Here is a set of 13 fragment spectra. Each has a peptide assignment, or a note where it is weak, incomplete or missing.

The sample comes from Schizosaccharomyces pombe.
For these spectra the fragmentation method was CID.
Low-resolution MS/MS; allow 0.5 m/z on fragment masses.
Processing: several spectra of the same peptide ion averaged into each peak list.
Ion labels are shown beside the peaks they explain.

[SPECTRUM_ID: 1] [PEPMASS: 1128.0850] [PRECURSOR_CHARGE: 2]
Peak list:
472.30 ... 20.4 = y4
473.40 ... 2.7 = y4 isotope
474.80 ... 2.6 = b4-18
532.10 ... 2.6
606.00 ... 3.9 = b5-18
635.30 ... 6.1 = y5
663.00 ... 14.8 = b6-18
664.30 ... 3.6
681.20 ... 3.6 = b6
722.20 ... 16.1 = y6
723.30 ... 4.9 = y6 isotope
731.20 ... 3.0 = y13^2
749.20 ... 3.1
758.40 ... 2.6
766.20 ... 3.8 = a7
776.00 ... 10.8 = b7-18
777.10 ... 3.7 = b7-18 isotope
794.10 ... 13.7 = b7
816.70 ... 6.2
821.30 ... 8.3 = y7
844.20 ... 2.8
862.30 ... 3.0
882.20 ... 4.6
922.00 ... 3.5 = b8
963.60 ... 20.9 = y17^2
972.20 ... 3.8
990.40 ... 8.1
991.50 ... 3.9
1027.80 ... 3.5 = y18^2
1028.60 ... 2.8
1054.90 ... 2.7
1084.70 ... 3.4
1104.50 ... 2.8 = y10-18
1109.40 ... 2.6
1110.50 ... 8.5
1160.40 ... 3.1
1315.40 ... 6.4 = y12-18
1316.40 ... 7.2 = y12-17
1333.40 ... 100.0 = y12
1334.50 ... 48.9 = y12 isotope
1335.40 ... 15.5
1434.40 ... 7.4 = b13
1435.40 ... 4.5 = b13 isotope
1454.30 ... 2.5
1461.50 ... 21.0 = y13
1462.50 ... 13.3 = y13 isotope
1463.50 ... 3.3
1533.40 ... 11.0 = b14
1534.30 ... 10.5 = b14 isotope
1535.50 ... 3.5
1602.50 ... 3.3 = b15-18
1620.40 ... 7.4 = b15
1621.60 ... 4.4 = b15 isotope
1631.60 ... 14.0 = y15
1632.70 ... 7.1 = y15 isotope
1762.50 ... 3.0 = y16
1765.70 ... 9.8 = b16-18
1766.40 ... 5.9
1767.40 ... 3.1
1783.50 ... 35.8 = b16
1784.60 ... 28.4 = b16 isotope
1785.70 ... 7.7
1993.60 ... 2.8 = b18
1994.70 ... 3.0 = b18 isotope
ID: SLEYMGLKPNTSIVSYPIDK
Chance of being right: 99%
Molecular formula: C102H163N23O32S | Explained intensity: 82% | Taxon: Schizosaccharomyces pombe

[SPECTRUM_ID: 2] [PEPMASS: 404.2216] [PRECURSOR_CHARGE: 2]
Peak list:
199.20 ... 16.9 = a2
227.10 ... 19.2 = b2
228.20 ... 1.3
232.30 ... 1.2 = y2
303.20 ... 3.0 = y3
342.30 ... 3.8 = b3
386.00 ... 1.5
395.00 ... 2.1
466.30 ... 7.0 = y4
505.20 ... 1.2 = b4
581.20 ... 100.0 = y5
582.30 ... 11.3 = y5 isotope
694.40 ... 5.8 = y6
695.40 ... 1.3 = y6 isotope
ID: ILDYAGR
Chance of being right: 99%
Molecular formula: C36H58N10O11 | Explained intensity: 97% | Taxon: Schizosaccharomyces pombe

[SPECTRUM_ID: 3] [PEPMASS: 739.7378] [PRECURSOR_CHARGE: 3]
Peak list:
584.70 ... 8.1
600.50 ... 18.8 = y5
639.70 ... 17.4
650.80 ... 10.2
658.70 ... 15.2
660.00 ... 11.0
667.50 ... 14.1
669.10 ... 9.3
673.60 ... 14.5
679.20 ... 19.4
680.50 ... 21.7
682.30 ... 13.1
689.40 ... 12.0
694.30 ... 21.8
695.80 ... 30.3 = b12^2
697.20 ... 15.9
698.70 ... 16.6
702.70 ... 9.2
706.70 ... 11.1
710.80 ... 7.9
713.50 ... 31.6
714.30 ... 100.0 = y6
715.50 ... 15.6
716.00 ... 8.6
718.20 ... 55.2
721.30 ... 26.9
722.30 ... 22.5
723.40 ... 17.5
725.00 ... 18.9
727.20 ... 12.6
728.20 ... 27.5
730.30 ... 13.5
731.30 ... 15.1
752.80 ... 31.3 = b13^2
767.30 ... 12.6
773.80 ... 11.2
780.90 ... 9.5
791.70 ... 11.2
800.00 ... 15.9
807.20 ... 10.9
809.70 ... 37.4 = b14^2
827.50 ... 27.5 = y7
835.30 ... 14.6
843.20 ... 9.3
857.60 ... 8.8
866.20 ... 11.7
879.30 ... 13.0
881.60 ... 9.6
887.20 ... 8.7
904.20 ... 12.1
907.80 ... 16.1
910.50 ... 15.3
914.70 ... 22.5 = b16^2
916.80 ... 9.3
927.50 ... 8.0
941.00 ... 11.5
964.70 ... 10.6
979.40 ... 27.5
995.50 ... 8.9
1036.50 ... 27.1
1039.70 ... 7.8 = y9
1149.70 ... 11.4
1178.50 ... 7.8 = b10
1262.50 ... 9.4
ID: KPSYVFPDLMVILNPLENK
Chance of being right: 99%
Molecular formula: C104H165N23O28S | Explained intensity: 25% | Taxon: Schizosaccharomyces pombe

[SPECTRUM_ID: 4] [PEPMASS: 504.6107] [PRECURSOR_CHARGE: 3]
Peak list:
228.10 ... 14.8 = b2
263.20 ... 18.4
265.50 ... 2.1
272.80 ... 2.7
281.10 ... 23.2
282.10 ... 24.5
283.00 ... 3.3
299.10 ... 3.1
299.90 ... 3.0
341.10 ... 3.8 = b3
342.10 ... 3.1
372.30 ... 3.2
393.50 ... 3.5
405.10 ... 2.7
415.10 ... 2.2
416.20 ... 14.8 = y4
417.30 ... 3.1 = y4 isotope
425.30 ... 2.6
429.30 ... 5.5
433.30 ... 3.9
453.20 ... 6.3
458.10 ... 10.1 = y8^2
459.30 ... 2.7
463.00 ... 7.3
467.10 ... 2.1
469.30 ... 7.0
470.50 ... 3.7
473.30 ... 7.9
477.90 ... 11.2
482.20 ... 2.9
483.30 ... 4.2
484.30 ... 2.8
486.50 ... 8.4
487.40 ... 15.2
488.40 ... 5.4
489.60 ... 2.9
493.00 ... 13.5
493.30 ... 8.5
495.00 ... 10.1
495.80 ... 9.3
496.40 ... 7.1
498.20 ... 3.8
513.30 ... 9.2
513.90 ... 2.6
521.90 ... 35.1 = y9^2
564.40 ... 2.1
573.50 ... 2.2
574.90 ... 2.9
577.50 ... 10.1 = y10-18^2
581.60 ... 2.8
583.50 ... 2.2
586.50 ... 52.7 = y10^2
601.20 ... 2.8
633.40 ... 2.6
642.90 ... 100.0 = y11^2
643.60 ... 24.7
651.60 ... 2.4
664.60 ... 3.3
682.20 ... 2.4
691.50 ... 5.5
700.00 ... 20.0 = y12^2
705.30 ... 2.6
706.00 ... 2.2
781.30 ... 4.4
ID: LNIEQELQKPSGR
Chance of being right: 99%
Molecular formula: C64H110N20O22 | Explained intensity: 45% | Taxon: Schizosaccharomyces pombe

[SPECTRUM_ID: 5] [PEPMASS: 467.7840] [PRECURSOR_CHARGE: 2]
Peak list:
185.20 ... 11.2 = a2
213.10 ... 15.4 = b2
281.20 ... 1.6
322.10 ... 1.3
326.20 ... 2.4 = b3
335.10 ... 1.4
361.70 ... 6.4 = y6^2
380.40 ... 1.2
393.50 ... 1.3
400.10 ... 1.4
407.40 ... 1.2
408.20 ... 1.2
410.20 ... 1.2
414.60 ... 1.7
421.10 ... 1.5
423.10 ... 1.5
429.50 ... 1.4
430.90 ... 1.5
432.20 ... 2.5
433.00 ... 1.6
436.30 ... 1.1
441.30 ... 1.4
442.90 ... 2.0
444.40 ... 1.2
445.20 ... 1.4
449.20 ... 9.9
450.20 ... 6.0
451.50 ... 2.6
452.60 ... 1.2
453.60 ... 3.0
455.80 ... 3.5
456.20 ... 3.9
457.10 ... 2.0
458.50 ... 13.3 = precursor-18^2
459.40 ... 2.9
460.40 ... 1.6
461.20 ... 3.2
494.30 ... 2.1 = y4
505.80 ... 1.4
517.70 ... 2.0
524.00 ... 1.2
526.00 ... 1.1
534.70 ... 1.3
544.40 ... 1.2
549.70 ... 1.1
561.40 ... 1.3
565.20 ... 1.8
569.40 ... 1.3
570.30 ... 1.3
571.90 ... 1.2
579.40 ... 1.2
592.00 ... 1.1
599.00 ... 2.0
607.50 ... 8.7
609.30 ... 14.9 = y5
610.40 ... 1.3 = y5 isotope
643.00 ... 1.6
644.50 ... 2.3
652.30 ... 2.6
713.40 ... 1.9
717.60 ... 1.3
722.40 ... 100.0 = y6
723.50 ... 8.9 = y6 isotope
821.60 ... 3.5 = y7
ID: IVLDYLAK
Chance of being right: 98%
Molecular formula: C45H75N9O12 | Explained intensity: 62% | Taxon: Schizosaccharomyces pombe

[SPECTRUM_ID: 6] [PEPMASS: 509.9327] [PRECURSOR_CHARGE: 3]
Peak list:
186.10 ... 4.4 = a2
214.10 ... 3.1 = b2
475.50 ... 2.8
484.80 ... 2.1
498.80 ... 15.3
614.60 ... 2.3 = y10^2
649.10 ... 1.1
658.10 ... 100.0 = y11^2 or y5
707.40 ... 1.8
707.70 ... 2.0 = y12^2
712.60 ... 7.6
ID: NVSDVELLLM[Oxidation]HNK
Chance of being right: 90%
Molecular formula: C65H110N18O22S | Explained intensity: 78%

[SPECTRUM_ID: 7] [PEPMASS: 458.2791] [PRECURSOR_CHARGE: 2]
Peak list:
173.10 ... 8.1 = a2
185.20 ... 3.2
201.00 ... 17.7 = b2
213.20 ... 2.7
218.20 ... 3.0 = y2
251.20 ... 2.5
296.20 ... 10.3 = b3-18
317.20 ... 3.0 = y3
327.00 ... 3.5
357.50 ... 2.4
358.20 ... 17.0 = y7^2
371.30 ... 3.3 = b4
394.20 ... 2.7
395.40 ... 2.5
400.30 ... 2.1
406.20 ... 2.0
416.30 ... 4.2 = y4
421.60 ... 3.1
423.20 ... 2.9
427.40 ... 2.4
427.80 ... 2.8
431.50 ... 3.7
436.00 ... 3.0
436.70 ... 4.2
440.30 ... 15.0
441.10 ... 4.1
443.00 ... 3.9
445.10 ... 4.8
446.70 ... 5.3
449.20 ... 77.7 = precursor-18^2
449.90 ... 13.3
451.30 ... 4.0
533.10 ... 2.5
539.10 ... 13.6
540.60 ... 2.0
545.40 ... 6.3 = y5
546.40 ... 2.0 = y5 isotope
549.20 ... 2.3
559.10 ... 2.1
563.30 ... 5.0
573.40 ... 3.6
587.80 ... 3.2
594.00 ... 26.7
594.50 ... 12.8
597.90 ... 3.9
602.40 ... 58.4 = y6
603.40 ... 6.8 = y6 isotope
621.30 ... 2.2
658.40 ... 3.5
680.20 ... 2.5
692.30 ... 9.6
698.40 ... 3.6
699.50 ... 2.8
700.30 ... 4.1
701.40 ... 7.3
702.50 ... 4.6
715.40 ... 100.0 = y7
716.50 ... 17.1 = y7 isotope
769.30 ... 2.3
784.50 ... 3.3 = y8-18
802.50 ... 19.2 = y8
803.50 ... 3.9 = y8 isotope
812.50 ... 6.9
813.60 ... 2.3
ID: LSLGEVVAK
Chance of being right: 99%
Molecular formula: C41H74N10O13 | Explained intensity: 62% | Taxon: Schizosaccharomyces pombe

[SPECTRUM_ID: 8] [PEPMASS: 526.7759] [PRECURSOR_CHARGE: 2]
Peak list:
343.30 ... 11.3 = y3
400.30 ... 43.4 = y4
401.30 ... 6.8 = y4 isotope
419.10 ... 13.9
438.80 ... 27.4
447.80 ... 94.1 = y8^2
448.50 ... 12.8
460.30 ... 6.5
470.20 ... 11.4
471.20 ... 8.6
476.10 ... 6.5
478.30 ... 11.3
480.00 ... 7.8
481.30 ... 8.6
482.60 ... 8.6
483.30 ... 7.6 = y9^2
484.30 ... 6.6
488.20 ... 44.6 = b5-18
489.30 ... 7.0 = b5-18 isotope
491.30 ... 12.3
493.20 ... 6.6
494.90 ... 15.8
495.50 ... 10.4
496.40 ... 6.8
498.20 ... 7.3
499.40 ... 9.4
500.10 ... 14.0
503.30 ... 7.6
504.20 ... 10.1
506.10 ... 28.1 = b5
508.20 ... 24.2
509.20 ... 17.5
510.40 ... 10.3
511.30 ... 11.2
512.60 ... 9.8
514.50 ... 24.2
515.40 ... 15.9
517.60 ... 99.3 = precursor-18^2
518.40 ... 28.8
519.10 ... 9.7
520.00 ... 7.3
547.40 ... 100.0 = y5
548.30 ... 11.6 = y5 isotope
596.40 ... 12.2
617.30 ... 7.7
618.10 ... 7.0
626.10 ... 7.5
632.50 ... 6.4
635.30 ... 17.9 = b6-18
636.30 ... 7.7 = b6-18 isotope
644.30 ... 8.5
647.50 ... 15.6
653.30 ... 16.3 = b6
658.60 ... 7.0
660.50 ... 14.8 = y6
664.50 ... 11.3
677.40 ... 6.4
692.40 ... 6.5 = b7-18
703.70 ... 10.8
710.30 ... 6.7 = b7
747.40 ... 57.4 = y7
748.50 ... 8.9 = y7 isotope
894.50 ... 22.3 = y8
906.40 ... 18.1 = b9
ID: SAM[Oxidation]SIFGPVK
Chance of being right: 99%
Molecular formula: C47H77N11O14S | Explained intensity: 56% | Taxon: Schizosaccharomyces pombe

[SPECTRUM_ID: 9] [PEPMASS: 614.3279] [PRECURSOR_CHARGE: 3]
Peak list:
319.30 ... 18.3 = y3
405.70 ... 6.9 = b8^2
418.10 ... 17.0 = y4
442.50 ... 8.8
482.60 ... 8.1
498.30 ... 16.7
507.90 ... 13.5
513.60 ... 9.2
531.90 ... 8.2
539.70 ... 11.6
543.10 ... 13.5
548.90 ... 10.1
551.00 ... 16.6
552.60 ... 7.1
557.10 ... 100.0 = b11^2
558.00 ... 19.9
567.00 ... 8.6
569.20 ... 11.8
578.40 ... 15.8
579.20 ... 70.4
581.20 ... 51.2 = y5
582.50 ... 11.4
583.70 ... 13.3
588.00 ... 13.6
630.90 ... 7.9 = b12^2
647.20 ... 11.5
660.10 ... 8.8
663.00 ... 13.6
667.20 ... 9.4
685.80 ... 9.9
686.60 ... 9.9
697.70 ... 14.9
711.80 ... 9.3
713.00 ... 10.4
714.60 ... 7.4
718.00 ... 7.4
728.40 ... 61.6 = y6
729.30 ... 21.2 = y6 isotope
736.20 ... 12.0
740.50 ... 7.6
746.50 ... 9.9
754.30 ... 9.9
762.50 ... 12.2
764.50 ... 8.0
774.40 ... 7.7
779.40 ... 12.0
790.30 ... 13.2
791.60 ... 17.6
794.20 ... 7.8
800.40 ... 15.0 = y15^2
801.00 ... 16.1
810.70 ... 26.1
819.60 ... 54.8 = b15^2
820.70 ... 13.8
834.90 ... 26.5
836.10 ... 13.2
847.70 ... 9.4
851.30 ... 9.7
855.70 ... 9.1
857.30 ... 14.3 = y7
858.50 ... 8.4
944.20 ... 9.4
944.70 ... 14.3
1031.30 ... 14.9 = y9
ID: IKIGLDVASSEFYVDGK
Chance of being right: 99%
Molecular formula: C84H133N19O27 | Explained intensity: 36% | Taxon: Schizosaccharomyces pombe

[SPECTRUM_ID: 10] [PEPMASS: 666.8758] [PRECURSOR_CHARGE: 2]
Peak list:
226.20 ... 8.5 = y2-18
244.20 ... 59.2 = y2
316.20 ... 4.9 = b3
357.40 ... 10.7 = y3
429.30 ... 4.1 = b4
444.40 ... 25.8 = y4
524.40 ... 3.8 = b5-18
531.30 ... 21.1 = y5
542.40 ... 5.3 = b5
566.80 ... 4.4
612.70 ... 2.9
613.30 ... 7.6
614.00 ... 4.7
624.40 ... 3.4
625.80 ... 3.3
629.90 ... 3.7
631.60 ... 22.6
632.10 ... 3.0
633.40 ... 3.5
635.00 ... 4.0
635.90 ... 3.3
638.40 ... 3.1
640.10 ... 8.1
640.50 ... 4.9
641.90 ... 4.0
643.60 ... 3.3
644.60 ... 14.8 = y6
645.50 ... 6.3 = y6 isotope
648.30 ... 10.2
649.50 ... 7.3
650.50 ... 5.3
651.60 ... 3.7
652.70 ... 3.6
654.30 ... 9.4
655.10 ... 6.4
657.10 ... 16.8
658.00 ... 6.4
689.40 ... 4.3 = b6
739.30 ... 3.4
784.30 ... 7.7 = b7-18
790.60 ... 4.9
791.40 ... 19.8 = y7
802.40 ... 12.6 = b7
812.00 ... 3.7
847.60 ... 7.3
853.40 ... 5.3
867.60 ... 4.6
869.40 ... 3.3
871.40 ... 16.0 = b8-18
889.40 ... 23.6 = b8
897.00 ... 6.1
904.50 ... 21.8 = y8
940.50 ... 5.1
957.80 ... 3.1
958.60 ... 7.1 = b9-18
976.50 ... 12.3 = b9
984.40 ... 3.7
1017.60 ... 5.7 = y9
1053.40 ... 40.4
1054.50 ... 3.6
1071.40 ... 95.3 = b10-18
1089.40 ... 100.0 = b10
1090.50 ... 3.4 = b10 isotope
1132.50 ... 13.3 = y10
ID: SLDILM[Oxidation]LSSIPK
Chance of being right: 99%
Molecular formula: C59H105N13O19S | Explained intensity: 67% | Taxon: Schizosaccharomyces pombe

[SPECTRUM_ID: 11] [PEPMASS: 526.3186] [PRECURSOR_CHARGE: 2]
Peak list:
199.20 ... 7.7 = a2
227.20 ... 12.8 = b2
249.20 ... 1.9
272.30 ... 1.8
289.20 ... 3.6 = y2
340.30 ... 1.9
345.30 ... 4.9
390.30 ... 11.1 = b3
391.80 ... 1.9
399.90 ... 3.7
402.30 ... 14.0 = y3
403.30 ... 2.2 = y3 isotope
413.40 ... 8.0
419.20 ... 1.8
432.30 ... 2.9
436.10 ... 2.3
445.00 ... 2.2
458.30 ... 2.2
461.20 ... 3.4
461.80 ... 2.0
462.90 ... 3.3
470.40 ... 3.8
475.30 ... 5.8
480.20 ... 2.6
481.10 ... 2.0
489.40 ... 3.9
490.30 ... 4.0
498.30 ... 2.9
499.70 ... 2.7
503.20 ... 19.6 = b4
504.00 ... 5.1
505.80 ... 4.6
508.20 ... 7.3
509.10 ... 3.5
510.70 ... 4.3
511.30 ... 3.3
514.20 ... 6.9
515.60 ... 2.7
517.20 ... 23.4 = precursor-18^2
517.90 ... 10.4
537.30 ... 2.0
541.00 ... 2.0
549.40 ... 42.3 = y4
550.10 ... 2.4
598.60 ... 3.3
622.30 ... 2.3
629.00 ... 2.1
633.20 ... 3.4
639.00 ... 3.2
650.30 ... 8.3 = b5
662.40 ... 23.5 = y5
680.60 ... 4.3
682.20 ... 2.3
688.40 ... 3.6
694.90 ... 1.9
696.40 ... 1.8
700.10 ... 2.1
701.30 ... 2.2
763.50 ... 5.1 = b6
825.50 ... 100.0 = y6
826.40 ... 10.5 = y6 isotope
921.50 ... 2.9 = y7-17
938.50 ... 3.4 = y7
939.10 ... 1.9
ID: ILYIFINR
Chance of being right: 99%
Molecular formula: C52H82N12O11 | Explained intensity: 64% | Taxon: Schizosaccharomyces pombe

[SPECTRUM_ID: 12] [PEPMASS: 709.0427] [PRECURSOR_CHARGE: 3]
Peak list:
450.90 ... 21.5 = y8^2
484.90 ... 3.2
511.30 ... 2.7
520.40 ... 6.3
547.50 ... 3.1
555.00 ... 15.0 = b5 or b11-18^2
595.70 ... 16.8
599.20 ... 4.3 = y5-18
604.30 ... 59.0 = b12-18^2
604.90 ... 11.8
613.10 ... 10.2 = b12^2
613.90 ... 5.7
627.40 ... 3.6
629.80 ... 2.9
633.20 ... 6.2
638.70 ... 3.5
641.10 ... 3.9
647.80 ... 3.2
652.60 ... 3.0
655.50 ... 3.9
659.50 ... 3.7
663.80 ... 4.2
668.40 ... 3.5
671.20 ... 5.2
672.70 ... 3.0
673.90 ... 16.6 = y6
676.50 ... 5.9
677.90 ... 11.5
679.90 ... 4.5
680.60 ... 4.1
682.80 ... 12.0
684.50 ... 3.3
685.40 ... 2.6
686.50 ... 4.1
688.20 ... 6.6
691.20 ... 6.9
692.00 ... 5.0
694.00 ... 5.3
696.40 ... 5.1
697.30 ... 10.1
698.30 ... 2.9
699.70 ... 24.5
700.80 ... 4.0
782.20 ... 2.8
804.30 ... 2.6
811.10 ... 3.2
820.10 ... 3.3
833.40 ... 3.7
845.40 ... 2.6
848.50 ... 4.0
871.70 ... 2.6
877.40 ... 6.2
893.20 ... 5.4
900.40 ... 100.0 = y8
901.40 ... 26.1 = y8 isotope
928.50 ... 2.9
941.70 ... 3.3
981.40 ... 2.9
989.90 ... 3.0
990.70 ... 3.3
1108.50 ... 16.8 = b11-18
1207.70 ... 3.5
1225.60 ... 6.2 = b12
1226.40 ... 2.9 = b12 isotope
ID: LIDNVIQTAASVPEGQNDLK
Chance of being right: 60%

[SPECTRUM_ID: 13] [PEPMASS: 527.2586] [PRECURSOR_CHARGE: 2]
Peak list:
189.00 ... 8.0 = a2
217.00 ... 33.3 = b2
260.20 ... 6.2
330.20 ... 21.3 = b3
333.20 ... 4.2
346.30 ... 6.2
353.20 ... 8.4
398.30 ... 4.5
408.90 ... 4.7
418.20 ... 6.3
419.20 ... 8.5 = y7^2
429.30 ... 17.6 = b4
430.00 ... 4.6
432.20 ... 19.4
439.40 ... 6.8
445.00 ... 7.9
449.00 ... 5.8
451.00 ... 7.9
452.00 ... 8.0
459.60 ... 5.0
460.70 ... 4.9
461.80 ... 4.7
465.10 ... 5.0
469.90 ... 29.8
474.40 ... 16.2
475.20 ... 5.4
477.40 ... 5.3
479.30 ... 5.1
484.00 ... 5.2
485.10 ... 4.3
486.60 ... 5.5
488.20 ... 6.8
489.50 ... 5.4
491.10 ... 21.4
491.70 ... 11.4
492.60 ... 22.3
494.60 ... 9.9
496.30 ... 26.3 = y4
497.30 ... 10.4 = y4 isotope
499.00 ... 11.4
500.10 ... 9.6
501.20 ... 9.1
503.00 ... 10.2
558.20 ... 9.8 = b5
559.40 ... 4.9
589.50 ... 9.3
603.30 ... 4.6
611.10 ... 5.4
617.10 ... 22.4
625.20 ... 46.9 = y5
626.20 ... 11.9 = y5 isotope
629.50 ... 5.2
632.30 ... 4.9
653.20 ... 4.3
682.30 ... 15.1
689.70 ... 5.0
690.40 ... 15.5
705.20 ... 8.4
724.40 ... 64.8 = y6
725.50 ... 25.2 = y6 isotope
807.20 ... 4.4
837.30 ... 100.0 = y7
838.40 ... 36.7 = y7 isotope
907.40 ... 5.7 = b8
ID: SEIVEGYEK
Chance of being right: 99%
Molecular formula: C46H72N10O18 | Explained intensity: 50% | Taxon: Schizosaccharomyces pombe